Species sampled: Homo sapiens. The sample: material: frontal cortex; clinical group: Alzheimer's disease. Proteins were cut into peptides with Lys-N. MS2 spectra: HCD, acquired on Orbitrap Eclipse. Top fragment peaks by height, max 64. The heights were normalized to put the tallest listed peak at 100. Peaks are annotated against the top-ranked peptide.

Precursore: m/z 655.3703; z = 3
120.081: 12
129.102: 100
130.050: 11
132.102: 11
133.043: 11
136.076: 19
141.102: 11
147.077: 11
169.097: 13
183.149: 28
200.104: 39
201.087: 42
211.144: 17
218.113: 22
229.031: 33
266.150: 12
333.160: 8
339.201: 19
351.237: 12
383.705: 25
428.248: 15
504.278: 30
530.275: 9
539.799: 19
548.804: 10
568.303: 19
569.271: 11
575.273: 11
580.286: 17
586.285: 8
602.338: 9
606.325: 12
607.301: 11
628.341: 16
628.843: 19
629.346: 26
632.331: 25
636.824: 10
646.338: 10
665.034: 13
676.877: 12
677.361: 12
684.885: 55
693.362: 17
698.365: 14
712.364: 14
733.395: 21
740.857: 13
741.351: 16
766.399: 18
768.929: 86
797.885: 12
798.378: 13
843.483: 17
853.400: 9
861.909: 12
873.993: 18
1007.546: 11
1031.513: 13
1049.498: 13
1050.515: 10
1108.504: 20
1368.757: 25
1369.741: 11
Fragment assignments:
| m/z | ion |
|---|---|
| 120.081 | immonium F |
| 200.104 | y2-H2O |
| 201.087 | y2-NH3 |
| 218.113 | y2 |
| 266.150 | internal PAP |
| 339.201 | internal PIQ |
| 428.248 | y4 |
| 504.278 | b10(2+) |
| 628.341 | b12(2+) |
| 628.843 | b12(2+)+i |
| 629.346 | b12(2+)+2i |
| 684.885 | b13(2+) |
| 768.929 | b15(2+) |
| 873.993 | b17(2+) |
| 1007.546 | b10 |
| 1368.757 | b13 |
Likeliest peptide: KANAGKPKDPTFIPAPIQA (probable)
Mods: none
Molecular formula: C90H146N24O25
Calculated monoisotopic mass: 1963.0891 Da
Precursor mass error: -0.0 ppm
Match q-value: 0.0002
Source protein: Angiotensinogen (AGT, P01019)
Residues: 47-65
Precursor neutral mass: 1963.089 Da